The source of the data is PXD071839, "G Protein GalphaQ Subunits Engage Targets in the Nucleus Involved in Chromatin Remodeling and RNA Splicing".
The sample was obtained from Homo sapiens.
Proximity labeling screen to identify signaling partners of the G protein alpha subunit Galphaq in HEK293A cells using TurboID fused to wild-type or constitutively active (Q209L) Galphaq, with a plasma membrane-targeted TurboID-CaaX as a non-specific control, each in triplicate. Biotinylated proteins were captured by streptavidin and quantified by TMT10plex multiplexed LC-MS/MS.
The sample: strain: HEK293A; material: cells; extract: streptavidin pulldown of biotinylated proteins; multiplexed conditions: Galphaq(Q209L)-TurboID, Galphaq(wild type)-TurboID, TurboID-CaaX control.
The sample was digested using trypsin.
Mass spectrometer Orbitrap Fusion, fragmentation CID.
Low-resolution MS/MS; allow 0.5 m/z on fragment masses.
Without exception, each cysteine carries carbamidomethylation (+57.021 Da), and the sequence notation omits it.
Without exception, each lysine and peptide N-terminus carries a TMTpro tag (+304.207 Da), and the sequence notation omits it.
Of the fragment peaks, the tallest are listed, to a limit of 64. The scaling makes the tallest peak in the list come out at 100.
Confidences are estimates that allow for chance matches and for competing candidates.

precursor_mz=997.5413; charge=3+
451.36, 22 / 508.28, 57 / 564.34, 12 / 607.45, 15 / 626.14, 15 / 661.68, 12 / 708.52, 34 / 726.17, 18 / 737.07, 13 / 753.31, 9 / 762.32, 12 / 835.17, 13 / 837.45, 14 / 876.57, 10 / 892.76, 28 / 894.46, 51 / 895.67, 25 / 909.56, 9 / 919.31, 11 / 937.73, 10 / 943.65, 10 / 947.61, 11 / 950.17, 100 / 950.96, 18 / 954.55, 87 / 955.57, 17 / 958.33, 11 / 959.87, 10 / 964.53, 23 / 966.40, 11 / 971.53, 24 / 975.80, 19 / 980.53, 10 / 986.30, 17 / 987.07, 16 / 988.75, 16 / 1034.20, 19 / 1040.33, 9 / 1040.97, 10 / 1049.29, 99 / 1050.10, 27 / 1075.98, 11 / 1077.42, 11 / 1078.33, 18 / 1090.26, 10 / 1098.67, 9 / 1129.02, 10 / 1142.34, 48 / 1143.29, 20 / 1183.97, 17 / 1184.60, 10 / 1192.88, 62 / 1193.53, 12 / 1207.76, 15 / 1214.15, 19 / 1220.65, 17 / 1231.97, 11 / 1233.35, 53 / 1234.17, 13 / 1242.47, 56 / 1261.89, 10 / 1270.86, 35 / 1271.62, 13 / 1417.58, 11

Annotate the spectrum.
451.36: y1+
508.28: y2+
607.45: y3+
708.52: y4+
837.45: y5+
894.46: y6+
1207.76: y9+
1078.33: y18++
626.14: b8++
835.17: b12++
892.76: b13++
950.17: b14++
1049.29: b16++
1142.34: b18++
1192.88: b19++
1242.47: b20++
1270.86: b21++
876.57: y6-H2O+
1233.35: b20-H2O++

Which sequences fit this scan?
1) RDFIATLEAEAFDDVVGETVGK (very high, 99%)

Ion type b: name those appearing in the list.
b8, b12, b13, b14, b16, b18, b19, b20 and b21.

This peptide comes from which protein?
Microtubule-associated protein 4 (MAP4, P27816), residues 23 to 44.